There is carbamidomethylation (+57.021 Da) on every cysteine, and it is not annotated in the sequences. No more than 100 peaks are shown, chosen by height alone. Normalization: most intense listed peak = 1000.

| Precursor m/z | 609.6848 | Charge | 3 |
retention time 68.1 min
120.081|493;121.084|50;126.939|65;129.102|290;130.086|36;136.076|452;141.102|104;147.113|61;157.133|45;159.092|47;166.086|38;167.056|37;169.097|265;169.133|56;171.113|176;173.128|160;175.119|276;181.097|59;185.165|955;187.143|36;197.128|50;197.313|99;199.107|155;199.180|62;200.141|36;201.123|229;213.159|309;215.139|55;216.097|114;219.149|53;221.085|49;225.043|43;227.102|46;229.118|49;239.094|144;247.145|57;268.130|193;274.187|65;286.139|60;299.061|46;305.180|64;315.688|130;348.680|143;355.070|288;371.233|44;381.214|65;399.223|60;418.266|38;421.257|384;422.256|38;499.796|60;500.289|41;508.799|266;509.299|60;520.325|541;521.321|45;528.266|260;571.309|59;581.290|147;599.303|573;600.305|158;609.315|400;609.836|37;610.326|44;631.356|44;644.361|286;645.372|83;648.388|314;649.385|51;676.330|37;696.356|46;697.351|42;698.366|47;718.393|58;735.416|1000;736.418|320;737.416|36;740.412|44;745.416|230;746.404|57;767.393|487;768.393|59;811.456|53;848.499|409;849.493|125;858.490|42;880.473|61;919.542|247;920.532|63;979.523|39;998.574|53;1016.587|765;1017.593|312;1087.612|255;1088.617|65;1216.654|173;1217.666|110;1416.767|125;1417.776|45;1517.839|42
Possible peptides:
1) VIPTSLEAPALSQVFVR 99%
Chemical formula: C84H139N21O24
Calculated monoisotopic mass: 1826.0302 Da
Intensity explained: 68%
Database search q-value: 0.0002
Neutral mass: 1826.033 Da
Order taken from the database: V1-I2, S5-L6
Peaks accounted for: y1 at 175.12, y2 at 274.19, y3 at 421.26, y4 at 520.33, y5 at 648.39, y6 at 735.42, y7 at 848.50, y8 at 919.54, y9 at 1016.59, y9^2+ at 508.80, y10 at 1087.61, y11 at 1216.65, y13 at 1416.77, y14 at 1517.84, b2 at 213.16, b7 at 740.41, b8 at 811.46, y5-NH3 at 631.36, y6-NH3 at 718.39, y9-H2O at 998.57, y9-H2O^2+ at 499.80, y9-NH3^2+ at 500.29, a2 at 185.17, internal AP-CO at 141.10, internal AP at 169.10, internal PT-CO at 171.11, internal SL-CO at 173.13, internal PT-H2O at 181.10, internal PT at 199.11, internal SL at 201.12, internal SQ at 216.10, internal VF-CO at 219.15, internal VF at 247.15, internal PTS-H2O at 268.13, internal PTS at 286.14, internal IPTS at 399.22, internal PTSLE at 528.27, internal PTSLEA at 599.30, Imm-F at 120.08, Imm-F iso1 at 121.08, y3 iso1 at 422.26, y9^2+ iso1 at 509.30, internal PTSLEA iso1 at 600.31, y6 iso1 at 736.42, y6 iso2 at 737.42, y9 iso1 at 1017.59, y10 iso1 at 1088.62, y11 iso1 at 1217.67, y13 iso1 at 1417.78

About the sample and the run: Digestion protease: trypsin. Tandem mass spectra were obtained by HCD.